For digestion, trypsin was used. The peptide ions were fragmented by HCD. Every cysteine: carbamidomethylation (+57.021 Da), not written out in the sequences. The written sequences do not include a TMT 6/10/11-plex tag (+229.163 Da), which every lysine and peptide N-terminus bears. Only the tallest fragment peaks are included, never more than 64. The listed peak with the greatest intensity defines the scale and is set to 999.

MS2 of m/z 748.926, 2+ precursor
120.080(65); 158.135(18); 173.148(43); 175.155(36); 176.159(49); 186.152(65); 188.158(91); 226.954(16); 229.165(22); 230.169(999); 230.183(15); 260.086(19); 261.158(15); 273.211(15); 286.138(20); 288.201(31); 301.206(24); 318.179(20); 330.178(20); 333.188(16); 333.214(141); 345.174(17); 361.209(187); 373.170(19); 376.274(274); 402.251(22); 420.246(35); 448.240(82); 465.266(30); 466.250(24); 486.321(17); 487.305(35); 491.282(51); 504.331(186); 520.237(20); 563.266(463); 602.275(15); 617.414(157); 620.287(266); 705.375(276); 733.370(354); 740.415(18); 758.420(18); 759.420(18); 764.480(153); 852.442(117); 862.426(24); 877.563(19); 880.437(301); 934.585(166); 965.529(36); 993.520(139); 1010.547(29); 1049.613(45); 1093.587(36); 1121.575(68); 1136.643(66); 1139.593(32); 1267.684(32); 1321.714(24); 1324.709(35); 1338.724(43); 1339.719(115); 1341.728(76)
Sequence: MSDGLFLQK
Posterior probability: 0.99
Lower-ranked matches: nothing close
Elemental formula: C62[13C]8H115N13[15N]2O18S; Bonds covered: 8 of 8; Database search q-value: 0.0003; Precursor neutral mass: 1495.837 Da
Peak assignments: 230.17 is cleaved tag, 563.27 is b3, 733.37 is b5, 880.44 is b6, 705.38 is a5, 376.27 is y1, 620.29 is b4, 361.21 is b1, 504.33 is y2, 934.59 is y6, 617.41 is y3, 764.48 is y4, 333.21 is a1, 993.52 is b7, 852.44 is a6, 448.24 is b2, 1121.58 is b8, 1136.64 is y8, 120.08 is F immonium, 1049.61 is y7, 1093.59 is a8, 965.53 is a7, 420.25 is a2, 487.31 is y2-NH3, 862.43 is b6-H2O, 286.14 is DGL internal, 318.18 is GLF internal, 877.56 is y5, 373.17 is SDGL internal, 260.09 is SDG internal, 740.42 is precursor-NH3++, 486.32 is y2-H2O, 602.28 is b4-H2O, 261.16 is LF internal